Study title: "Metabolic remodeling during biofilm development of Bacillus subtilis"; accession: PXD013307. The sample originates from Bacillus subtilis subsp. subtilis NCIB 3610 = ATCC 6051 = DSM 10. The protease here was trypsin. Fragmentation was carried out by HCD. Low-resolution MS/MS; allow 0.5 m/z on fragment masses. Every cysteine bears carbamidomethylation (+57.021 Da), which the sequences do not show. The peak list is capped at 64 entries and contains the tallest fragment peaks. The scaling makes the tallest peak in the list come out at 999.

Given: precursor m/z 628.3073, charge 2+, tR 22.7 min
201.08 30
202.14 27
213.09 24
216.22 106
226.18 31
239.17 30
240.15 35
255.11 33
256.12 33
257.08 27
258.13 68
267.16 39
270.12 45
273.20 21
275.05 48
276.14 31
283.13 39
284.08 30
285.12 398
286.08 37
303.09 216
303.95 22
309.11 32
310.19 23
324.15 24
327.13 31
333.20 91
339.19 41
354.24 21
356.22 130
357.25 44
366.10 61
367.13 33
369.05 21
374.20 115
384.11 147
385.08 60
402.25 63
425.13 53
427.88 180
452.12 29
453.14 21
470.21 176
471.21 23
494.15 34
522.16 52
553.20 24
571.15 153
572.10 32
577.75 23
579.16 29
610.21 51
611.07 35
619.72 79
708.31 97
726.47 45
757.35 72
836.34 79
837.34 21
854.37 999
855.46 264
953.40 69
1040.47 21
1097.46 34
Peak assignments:
216.22,b3
258.13,y2-H2O
275.05,a4
276.14,y2
285.12,b4-H2O
303.09,b4
333.20,y3
374.20,a5
384.11,b5-H2O
402.25,b5
427.88,y7²⁺
470.21,y4
571.15,y5
572.10,y5+i
577.75,y11²⁺
757.35,y6
836.34,y7-H2O
854.37,y7
855.46,y7+i
953.40,y8
1040.47,y9
1097.46,y10
Peptide: TGGSVPWTHGEK
Estimated confidence: 99%
PTMs: none
Elemental formula: C55H82N16O18
Theoretical neutral mass: 1254.5993 Da
Error: +0.6 ppm
Observed mass: 1254.600 Da
Residues whose order the peaks leave open: E11-K12